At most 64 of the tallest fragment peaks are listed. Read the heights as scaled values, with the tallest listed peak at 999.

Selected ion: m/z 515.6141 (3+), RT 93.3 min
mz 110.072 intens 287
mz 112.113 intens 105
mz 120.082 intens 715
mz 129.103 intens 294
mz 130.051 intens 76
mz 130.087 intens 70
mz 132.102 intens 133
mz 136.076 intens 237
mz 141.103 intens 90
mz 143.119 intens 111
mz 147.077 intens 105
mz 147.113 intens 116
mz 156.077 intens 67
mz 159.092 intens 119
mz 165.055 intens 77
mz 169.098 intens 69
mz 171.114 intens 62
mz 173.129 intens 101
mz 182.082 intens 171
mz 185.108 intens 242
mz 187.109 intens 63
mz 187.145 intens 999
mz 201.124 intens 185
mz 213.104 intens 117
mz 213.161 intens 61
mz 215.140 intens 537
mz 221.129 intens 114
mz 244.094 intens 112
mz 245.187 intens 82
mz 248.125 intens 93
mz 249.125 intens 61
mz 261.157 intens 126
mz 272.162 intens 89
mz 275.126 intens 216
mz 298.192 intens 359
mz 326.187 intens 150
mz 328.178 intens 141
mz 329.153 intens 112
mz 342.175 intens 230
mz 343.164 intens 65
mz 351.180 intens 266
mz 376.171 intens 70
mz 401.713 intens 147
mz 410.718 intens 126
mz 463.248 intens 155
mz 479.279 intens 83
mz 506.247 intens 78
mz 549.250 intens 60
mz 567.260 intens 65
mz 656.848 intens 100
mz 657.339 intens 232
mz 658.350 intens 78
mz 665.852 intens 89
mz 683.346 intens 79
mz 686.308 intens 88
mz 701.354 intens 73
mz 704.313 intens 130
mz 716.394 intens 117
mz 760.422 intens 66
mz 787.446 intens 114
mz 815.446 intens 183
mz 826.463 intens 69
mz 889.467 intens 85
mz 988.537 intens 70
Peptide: TLQDVVEKEIENK
Confidence: 99%
Monoisotopic mass: 1543.8094 Da | Share of listed intensity explained: 29% | Bonds covered: 6 of 12 | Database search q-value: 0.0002 | From protein: Glycolipid transfer protein domain-containing protein (NEMVEDRAFT_v1g166581, A7S549) | Protein positions: 71-83 | Organism: Nematostella vectensis
Identified fragments:
- y1-H2O+, 129.103
- y1-NH3+, 130.087
- y1+, 147.113
- a2+, 187.145
- b2+, 215.140
- y2+, 261.157
- internal-QDV, 343.164
- y11-H2O++, 656.848
- y11-NH3++, 657.339
- y11++, 665.852
- y6+, 760.422
- y7+, 889.467
- y8+, 988.537

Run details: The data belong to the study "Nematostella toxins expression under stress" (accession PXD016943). Sample organism: Nematostella vectensis. Sample conditions: material: whole polyps (3 females pooled); strain: North Carolina population; treatment: control (20 °C, normal conditions). The sample was digested using trypsin. The instrument was Q Exactive, and the fragmentation method was HCD.